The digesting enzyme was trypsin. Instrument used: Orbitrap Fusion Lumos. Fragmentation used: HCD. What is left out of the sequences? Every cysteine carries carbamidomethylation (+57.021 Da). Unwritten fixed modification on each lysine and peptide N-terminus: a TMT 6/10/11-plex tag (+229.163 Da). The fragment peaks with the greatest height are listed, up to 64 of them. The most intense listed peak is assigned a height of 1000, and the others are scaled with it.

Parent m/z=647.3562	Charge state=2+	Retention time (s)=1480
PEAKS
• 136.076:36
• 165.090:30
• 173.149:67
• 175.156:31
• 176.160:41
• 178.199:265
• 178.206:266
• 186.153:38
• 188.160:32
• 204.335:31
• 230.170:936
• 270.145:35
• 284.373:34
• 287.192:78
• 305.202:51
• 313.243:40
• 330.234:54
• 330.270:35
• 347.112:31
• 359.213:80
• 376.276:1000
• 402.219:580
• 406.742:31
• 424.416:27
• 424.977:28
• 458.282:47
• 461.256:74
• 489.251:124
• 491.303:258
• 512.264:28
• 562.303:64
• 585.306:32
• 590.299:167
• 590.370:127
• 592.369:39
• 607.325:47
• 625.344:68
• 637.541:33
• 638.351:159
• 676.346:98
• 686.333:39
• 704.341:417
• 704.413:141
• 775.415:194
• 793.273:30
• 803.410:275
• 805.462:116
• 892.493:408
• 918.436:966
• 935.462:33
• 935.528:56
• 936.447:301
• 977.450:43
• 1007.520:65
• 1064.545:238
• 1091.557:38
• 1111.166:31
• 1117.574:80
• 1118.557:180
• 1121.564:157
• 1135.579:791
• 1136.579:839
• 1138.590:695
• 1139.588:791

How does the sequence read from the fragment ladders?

A precursor at m/z 647.3562 with charge 2+ means a neutral mass of 1292.698 Da.

From a start of water plus a proton (19.018), the y ions read from the C-terminal end:
y1 376.276: +357.258 = K(+229.16)
y2 491.303: +115.027 = D
y3 590.370: +99.067 = V
y4 704.413: +114.043 = N
y5 805.462: +101.049 = T
y6 892.493: +87.031 = S
y7 1007.520: +115.027 = D
Step from the last y ion to MH+: 286.19 = G with the terminal +229.16

Here is the b series, read from the N-terminus and starting from a proton (1.007):
b1 287.192: +286.185 = G with the terminal +229.16
b2 402.219: +115.027 = D
b3 489.251: +87.032 = S
b4 590.299: +101.048 = T
b5 704.341: +114.042 = N
b6 803.410: +99.069 = V
b7 918.436: +115.026 = D
Last b ion to MH+ minus water: 357.26 = K(+229.16)

GDSTNVDK, calculated mass 1292.698 Da, is the peptide that was matched.

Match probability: 0.99
Annotation: 376.276 = y1, 491.303 = y2, 590.370 = y3, 704.413 = y4, 805.462 = y5, 892.493 = y6, 1007.520 = y7, 287.192 = b1, 402.219 = b2, 489.251 = b3, 590.299 = b4, 704.341 = b5, 803.410 = b6, 918.436 = b7, 686.333 = b5-H2O, 461.256 = a3, 562.303 = a4, 676.346 = a5, 775.415 = a6, 638.351 = prec-H2O^2+, 230.170 = whole tag